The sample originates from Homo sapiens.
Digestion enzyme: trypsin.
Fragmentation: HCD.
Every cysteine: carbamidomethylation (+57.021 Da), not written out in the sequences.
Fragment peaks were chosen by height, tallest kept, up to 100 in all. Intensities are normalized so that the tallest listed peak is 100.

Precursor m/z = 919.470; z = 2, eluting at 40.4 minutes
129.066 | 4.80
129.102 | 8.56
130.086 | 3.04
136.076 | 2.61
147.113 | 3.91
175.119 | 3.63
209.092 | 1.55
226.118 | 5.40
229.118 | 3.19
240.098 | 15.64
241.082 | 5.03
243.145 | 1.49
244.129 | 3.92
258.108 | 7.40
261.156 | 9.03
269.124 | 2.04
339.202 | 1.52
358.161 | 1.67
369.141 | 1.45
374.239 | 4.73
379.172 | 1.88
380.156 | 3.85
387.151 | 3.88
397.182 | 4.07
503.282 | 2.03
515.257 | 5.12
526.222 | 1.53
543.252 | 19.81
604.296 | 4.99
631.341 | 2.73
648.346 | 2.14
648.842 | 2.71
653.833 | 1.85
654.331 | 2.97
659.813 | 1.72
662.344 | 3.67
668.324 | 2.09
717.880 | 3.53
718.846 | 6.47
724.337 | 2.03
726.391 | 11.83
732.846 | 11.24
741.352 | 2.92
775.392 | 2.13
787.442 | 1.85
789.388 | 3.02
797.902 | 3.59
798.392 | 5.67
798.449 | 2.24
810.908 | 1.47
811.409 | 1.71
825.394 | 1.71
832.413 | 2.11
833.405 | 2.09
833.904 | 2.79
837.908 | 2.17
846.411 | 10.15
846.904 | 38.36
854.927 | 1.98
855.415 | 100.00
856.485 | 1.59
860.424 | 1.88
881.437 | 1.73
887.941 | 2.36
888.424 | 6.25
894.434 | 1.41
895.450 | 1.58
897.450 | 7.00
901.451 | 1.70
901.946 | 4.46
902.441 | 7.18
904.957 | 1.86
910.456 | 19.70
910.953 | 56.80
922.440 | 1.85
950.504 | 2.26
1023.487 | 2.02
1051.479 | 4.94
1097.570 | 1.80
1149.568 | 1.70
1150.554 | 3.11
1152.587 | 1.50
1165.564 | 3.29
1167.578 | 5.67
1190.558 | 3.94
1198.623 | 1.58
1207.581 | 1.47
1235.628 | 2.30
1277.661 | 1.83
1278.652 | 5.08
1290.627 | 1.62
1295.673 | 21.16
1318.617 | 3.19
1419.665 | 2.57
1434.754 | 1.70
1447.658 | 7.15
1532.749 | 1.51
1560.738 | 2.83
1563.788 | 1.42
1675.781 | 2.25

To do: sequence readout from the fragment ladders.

A precursor at m/z 919.470 with charge 2+ means a neutral mass of 1836.925 Da.

y series | from C-terminus | start H2O + H+ (19.018):
y1 147.113: +128.095 = K
y2 261.156: +114.043 = N
y3 374.239: +113.083 = L/I
y4 503.282: +129.043 = E
y5 631.341: +128.059 = Q
y6 787.442: +156.101 = R
y7 950.504: +163.062 = Y
y8 1097.570: +147.066 = F
y9 1198.623: +101.053 = T
y10 1295.673: +97.050 = P
From the last y ion up to MH+: 542.26 = an open gap

b series, read from the N-terminus, beginning at a proton (1.007):
b2 258.108: +257.101 = possibly A + W, or C(+57.02) + P, or E + Q (order not shown)
b3 387.151: +129.043 = E
b4 543.252: +156.101 = R
b6 741.352: +198.100 = possibly P + T (order not shown)
b7 888.424: +147.072 = F
b8 1051.479: +163.055 = Y
b9 1207.581: +156.102 = R

So far the sequence reads [gap 257.101]ERPTFYRQELNK, with masses in place of the unread parts. Mass does not tell L from I, so L stands for either.

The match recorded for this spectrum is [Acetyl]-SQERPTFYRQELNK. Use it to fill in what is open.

257.101: [Acetyl]-SQ, 257.101 by calculation
Peptide mass: 1836.912 Da (calculated).

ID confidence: near certain, 99%
Fragment annotation: 147.11 (y1) | 261.16 (y2) | 374.24 (y3) | 503.28 (y4) | 631.34 (y5) | 787.44 (y6) | 950.50 (y7) | 1097.57 (y8) | 1198.62 (y9) | 1295.67 (y10) | 648.35 (y10^2) | 726.39 (y11^2) | 258.11 (b2) | 387.15 (b3) | 543.25 (b4) | 741.35 (b6) | 888.42 (b7) | 1051.48 (b8) | 1207.58 (b9) | 604.30 (b9^2) | 668.32 (b10^2) | 732.85 (b11^2) | 789.39 (b12^2) | 846.41 (b13^2) | 129.10 (y1-H2O) | 130.09 (y1-NH3) | 243.15 (y2-H2O) | 244.13 (y2-NH3) | 1277.66 (y10-H2O) | 1278.65 (y10-NH3) | 1434.75 (y11-NH3) | 717.88 (y11-NH3^2) | 1563.79 (y12-NH3) | 240.10 (b2-H2O) | 241.08 (b2-NH3) | 369.14 (b3-H2O) | 526.22 (b4-NH3) | 1190.56 (b9-NH3) | 1318.62 (b10-NH3) | 659.81 (b10-NH3^2) | 1447.66 (b11-NH3) | 1560.74 (b12-NH3) | 515.26 (a4) | 860.42 (a7) | 1023.49 (a8) | 910.46 (precursor-H2O^2) | 910.95 (precursor-NH3^2) | 136.08 (immonium Y) | 648.84 (y10^2 13C)